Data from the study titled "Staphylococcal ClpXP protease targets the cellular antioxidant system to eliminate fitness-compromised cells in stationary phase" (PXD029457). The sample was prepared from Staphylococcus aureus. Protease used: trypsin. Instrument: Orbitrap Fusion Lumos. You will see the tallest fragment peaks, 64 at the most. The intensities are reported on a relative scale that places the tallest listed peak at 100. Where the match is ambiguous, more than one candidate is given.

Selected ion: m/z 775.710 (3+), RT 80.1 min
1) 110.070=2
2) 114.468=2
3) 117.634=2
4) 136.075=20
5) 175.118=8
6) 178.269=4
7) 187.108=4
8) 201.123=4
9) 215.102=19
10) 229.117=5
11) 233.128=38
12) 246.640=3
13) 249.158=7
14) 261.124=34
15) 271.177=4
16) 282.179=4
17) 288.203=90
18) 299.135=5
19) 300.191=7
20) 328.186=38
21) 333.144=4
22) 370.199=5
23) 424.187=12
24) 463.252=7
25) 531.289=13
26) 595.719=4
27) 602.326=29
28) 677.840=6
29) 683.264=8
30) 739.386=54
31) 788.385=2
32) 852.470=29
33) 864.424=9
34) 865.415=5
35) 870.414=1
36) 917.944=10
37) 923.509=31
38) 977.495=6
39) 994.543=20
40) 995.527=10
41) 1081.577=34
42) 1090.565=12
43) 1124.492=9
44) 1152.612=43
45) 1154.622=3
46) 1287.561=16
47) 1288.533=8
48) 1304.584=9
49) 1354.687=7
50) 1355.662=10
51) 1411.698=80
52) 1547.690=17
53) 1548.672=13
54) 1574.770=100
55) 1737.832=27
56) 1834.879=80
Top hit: VDIYPYYGSDASAALHAGADIR
ID confidence: 99%
Modifications: none
Matched intensity: 83%
Bonds covered: 17 of 21
Precursor neutral mass: 2324.108 Da
Stretches of unproven order: V1-D2, S9-D10, G18-D20
Assignments:
1) 110.070=2 = H immonium
2) 114.468=2 = ?
3) 117.634=2 = ?
4) 136.075=20 = Y immonium
5) 175.118=8 = y1
6) 178.269=4 = ?
7) 187.108=4 = a2
8) 201.123=4 = int. DI-CO
9) 215.102=19 = b2
10) 229.117=5 = int. DI
11) 233.128=38 = int. YP-CO
12) 246.640=3 = ?
13) 249.158=7 = ?
14) 261.124=34 = int. YP
15) 271.177=4 = y2-NH3
16) 282.179=4 = ?
17) 288.203=90 = y2
18) 299.135=5 = ?
19) 300.191=7 = a3
20) 328.186=38 = b3
21) 333.144=4 = ?
22) 370.199=5 = y7 2+
23) 424.187=12 = int. YPY
24) 463.252=7 = ?
25) 531.289=13 = y5
26) 595.719=4 = ?
27) 602.326=29 = y6
28) 677.840=6 = y14 2+
29) 683.264=8 = int. PYYGSD
30) 739.386=54 = y7
31) 788.385=2 = ?
32) 852.470=29 = y8
33) 864.424=9 = ?
34) 865.415=5 = ?
35) 870.414=1 = ?
36) 917.944=10 = y18 2+
37) 923.509=31 = y9
38) 977.495=6 = ?
39) 994.543=20 = y10
40) 995.527=10 = ?
41) 1081.577=34 = y11
42) 1090.565=12 = ?
43) 1124.492=9 = ?
44) 1152.612=43 = y12
45) 1154.622=3 = ?
46) 1287.561=16 = ?
47) 1288.533=8 = ?
48) 1304.584=9 = ?
49) 1354.687=7 = y14
50) 1355.662=10 = ?
51) 1411.698=80 = y15
52) 1547.690=17 = ?
53) 1548.672=13 = ?
54) 1574.770=100 = y16
55) 1737.832=27 = y17
56) 1834.879=80 = y18